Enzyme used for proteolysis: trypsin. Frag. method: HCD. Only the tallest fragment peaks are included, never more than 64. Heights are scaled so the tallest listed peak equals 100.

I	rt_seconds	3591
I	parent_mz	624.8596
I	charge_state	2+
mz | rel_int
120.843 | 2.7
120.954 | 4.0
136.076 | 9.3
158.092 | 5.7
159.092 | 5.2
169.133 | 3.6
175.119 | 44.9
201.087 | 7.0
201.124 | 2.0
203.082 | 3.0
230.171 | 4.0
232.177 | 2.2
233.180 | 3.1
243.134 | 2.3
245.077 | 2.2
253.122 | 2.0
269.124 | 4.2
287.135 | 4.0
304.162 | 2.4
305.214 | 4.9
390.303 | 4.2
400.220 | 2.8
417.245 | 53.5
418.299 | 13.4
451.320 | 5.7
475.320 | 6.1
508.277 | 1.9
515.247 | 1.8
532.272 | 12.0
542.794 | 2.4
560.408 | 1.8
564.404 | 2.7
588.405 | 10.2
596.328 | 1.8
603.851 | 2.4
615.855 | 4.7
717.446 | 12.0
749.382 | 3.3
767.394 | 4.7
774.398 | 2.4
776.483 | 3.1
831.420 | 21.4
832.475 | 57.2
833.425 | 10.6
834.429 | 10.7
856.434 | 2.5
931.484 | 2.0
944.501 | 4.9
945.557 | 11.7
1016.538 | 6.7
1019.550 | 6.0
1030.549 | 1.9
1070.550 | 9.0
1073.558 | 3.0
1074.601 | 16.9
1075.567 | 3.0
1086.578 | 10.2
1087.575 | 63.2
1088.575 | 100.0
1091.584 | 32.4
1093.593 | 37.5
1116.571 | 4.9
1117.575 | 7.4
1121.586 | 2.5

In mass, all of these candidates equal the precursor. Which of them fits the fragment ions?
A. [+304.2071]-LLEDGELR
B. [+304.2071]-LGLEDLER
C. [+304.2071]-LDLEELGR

B

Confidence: 99%
Fragment annotation:
* 158.092 = y1-NH3
* 175.119 = y1
* 243.134 = LE internal
* 245.077 = ED internal
* 287.135 = y2-NH3
* 304.162 = y2
* 305.214 = tag ion
* 390.303 = a1
* 400.220 = y3-NH3
* 417.245 = y3
* 418.299 = b1
* 475.320 = b2
* 515.247 = y4-NH3
* 532.272 = y4
* 560.408 = a3
* 588.405 = b3
* 615.855 = parent-H2O++
* 717.446 = b4
* 774.398 = y6
* 831.420 = y7
* 832.475 = b5
* 945.557 = b6
* 1074.601 = b7